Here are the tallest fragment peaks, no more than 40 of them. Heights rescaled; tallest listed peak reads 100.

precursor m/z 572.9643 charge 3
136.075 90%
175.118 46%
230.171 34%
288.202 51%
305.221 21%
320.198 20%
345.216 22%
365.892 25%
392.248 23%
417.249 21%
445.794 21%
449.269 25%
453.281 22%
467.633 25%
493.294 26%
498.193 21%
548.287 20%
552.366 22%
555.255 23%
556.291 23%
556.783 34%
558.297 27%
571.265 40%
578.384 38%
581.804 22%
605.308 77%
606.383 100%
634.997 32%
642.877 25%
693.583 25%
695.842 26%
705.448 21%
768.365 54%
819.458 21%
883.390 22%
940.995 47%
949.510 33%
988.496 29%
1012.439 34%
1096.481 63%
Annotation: 175.118 (y1 +R) | 288.202 (y2 +L) | 417.249 (y3 +E) | 548.287 (y4 +M) | 605.308 (y5 +G) | 768.365 (y6 +Y) | 883.390 (y7 +D) | 1012.439 (y8 +E) | 392.248 (b1 +[+304.2071]-S) | 493.294 (b2 +T) | 606.383 (b3 +L) | 705.448 (b4 +V) | 949.510 (b6 +ED) | 578.384 (a3) | 136.075 (imm(Y))
Interpretation: [+304.2071]-STLVEDYGMELR
P(correct): 0.99
Modified residues: a TMTpro tag on the N-terminus; Error: -0.8 ppm; Cleavages seen: 11 of 11; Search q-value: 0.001; Protein: 26S proteasome non-ATPase regulatory subunit 12 (PSMD12, O00232); Residues: 318-329; Specificity: one end was not made by the enzyme; Order not shown by the fragments: none

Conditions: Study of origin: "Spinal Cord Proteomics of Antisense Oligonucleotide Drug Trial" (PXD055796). The sample analysed here came from Homo sapiens. Sample conditions: run type: fraction series; material: spinal cord tissue; extract: high-pH reversed-phase peptide fraction; fraction: 57. The protease used was trypsin. Mass spectrometer Orbitrap Astral, fragmentation HCD.